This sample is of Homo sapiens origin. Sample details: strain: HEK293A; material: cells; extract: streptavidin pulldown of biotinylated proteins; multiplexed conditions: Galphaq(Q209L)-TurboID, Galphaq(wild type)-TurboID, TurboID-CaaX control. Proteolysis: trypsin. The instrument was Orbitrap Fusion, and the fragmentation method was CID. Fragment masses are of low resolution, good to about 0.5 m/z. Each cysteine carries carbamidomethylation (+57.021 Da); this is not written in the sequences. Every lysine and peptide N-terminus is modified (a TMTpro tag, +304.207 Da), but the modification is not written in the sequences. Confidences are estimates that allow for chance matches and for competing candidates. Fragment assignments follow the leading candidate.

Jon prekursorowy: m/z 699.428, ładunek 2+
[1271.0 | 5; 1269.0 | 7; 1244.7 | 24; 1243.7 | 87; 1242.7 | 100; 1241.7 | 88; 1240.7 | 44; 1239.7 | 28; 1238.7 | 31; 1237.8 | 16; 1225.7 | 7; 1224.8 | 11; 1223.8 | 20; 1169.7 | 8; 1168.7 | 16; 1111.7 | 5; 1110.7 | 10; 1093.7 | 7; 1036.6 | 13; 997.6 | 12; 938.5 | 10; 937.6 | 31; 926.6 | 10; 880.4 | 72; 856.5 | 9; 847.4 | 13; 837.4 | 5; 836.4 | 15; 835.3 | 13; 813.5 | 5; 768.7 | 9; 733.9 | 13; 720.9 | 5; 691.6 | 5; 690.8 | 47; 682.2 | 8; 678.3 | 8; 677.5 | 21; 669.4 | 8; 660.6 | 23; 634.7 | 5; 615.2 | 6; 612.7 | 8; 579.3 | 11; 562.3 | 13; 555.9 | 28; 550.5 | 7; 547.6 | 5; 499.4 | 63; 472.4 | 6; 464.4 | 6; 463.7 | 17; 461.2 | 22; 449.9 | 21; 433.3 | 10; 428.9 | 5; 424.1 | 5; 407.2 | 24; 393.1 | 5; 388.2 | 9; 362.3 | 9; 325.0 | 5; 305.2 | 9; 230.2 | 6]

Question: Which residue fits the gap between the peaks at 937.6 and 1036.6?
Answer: The spacing comes out at 99.0. That corresponds to valine (V), residue mass 99.1.

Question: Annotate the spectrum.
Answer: 472.4 y4; 836.4 y7 +HNI; 937.6 y8 +T; 1036.6 y9 +V; 362.3 b1 +G; 461.2 b2 +V; 562.3 b3 +T; 813.5 b5 +HN; 407.2 b5++; 926.6 b6 +I; 463.7 b6++; 997.6 b7 +A; 499.4 b7++; 1110.7 b8 +L; 555.9 b8++; 1223.8 b9 +L; 1093.7 b8-NH3; 433.3 a2; 690.8 prec-H2O++; 837.4 y7 M+1; 938.5 y8 M+1; 1111.7 b8 M+1; 1224.8 b9 M+1

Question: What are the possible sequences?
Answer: GVTHNIALLR (0.99)